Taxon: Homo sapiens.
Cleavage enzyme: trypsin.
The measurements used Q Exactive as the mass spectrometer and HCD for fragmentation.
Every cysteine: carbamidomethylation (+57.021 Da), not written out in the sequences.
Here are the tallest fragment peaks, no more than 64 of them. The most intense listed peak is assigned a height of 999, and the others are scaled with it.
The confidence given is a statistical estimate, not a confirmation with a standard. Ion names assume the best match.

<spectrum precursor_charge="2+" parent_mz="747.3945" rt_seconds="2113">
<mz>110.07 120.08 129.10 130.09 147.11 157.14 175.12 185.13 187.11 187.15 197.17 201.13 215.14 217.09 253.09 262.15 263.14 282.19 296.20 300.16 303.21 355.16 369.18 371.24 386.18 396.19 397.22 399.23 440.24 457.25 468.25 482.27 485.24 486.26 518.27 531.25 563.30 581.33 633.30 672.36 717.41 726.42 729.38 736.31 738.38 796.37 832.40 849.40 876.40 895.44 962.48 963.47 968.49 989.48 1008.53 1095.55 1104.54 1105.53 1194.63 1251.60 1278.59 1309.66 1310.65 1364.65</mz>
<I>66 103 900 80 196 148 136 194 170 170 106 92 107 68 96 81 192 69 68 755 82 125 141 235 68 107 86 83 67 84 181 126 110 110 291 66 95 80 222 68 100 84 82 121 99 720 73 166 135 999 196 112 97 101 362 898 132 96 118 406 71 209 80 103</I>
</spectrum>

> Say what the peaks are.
[(175.12, "y1 +R"), (262.15, "y2 +S"), (518.27, "y4 +QQ"), (633.30, "y5 +D"), (796.37, "y6 +Y"), (895.44, "y7 +V"), (1008.53, "y8 +I"), (1095.55, "y9 +S"), (1194.63, "y10 +V"), (1309.66, "y11 +D"), (185.13, "b2 +IA"), (300.16, "b3 +D"), (399.23, "b4 +V"), (486.26, "b5 +S"), (468.25, "b5-H2O"), (581.33, "b6-H2O"), (157.14, "a2"), (371.24, "a4"), (738.38, "prec-H2O^2"), (187.11, "VS internal"), (201.13, "SI internal"), (263.14, "VY internal")]

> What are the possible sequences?
IADVSIVYDQQSR 99%

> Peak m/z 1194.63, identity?
At m/z 1194.63 the ion is y10, which denotes the last 10 residues (VSIVYDQQSR), charge 1+.